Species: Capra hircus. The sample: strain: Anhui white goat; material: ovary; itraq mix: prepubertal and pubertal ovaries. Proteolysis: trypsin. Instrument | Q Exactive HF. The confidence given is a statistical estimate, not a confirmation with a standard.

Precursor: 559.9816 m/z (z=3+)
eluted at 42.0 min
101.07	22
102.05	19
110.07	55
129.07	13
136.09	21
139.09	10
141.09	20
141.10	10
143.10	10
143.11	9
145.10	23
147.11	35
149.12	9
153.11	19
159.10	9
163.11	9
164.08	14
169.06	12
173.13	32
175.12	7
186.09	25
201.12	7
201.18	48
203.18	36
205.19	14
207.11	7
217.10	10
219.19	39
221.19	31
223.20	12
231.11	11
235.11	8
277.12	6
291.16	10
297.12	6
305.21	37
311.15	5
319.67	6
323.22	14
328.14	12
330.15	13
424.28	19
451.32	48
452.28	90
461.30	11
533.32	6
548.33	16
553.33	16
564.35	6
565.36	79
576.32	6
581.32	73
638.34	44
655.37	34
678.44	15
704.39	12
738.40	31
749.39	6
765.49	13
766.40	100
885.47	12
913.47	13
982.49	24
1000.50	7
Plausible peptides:
  (+304.21)-FEGQFSINK(+304.21) (secure)
Measured neutral mass: 1676.923 Da
Annotation:
- 101.07: Q immonium
- 102.05: E immonium
- 305.21: intact tag
- 424.28: a1
- 451.32: y1
- 452.28: b1
- 548.33: y2-NH3
- 553.33: a2
- 565.36: y2
- 581.32: b2
- 638.34: b3
- 678.44: y3
- 738.40: a4
- 766.40: b4
- 885.47: a5
- 913.47: b5
- 982.49: b6-H2O
- 1000.50: b6